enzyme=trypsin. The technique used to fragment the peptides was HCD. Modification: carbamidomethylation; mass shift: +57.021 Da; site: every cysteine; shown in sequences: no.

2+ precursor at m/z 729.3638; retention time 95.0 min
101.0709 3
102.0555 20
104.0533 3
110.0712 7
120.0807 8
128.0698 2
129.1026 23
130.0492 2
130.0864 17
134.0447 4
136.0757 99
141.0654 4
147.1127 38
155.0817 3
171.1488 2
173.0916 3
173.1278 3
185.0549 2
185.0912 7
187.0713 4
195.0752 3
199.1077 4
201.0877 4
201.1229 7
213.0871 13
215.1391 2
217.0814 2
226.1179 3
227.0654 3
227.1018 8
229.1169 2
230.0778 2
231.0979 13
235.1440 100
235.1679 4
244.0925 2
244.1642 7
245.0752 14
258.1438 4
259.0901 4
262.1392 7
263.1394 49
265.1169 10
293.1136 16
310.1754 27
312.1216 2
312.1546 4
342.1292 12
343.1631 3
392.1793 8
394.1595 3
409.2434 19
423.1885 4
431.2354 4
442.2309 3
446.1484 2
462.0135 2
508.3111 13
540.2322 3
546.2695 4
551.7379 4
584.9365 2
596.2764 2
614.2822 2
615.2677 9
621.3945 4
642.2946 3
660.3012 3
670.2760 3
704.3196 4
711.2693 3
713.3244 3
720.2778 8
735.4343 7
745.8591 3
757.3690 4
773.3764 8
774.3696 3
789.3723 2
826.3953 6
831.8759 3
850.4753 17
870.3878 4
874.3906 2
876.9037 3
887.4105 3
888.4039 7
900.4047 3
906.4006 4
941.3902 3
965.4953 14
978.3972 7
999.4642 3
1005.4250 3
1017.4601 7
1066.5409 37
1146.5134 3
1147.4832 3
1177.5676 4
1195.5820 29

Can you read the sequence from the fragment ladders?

The uncharged mass of the precursor at m/z 729.3638 (2+) is 1456.713 Da.

The y series is read from the C-terminus and starts from water plus a proton (19.018):
y1 147.1127: +128.0949 = K
y2 310.1754: +163.0627 = Y
y3 409.2434: +99.0680 = V
y4 508.3111: +99.0677 = V
y5 621.3945: +113.0834 = L/I
y6 735.4343: +114.0398 = N
y7 850.4753: +115.0410 = a gap consistent with D
y8 965.4953: +115.0200 = D
y9 1066.5409: +101.0456 = T
y10 1195.5820: +129.0411 = E
What remains between the final y ion and the whole peptide (MH+)? 262.14 = a gap that could be V + Y

b ladder as read from the N-terminus, with a proton (1.007) as the base:
b2 263.1394: +262.1321 = a gap that could be V + Y
b3 392.1793: +129.0399 = E

These steps get as far as {262.1321}ETD{115.0410}NLVVYK, leaving the gaps open. Mass does not tell L from I, so L stands for either.

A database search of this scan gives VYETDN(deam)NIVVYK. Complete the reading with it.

Gap 262.1321 -> VY (262.132)
Gap 115.0410 -> N(deam) (115.027)
Calculated mass 1456.709 Da; observed 1456.713 Da.

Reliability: good, 95%
Fragment assignments:
235.1440  a2
136.0757  immonium Y
263.1394  b2
147.1127  y1
1066.5409  y9
1195.5820  y10
310.1754  y2
129.1026  y1-H2O
102.0555  immonium E
409.2434  y3
130.0864  y1-NH3
850.4753  y7
293.1136  int(YE)
965.4953  y8
213.0871  int(ET-H2O)
508.3111  y4
231.0979  int(ET)
265.1169  int(YE-CO)
392.1793  b3
735.4343  y6
621.3945  y5
1177.5676  y10-H2O
343.1631  int(N(deam)NI)
394.1595  int(YET)
442.2309  int(N(deam)NIV)
217.0814  int(TD)
446.1484  int(TDN(deam)N)
230.0778  int(N(deam)N)